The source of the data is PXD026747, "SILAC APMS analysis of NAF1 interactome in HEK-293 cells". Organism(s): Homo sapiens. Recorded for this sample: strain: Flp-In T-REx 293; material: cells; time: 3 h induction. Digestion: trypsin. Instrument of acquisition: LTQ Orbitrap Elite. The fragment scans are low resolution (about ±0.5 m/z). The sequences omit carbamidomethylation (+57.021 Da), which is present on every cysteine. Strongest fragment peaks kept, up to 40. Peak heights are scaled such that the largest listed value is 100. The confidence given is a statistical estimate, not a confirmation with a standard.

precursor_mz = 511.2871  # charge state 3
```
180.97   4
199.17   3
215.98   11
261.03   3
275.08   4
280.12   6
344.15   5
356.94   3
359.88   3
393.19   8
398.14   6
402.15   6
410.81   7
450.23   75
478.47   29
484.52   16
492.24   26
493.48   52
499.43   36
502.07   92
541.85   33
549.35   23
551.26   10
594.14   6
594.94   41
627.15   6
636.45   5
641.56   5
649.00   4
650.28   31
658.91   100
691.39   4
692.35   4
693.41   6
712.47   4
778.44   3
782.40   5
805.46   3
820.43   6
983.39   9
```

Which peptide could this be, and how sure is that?
SQQSAGK(+4)EYVGIVR(+6) (99%)

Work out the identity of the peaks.
180.97: y(1)
215.98: b(2)
275.08: y(5)(2+)
280.12: y(2)
344.15: b(3)
393.19: y(3)
410.81: b(8)(2+)
450.23: y(4)
478.47: y(8)-18(2+)
492.24: b(9)(2+)
502.07: b(5)
541.85: b(10)(2+)
549.35: y(5)
551.26: y(10)(2+)
594.94: y(11)(2+)
658.91: y(12)(2+)
691.39: b(7)
712.47: y(6)
820.43: b(8)
983.39: b(9)